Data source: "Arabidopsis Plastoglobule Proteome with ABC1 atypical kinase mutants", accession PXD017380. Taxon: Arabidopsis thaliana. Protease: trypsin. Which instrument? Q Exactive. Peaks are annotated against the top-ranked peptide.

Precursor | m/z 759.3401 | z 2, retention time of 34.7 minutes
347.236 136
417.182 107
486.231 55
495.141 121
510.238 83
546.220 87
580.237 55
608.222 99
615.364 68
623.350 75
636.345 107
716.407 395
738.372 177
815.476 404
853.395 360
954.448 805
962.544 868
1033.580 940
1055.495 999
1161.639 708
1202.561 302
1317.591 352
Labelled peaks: 495.141 TDDM[Dioxidation] internal, 546.220 b5-H2O, 623.350 y5, 738.372 y6, 853.395 y7, 954.448 y8, 1055.495 y9, 1202.561 y10, 1317.591 y11
Candidates:
1. EADFTTDDM[Dioxidation]ILSK	85%
2. anything else	15%
Formula: C63H100N14O27S
Calculated monoisotopic mass: 1516.6603 Da
Precursor mass error: +3.5 ppm
Backbone bonds with an ion: 7 of 12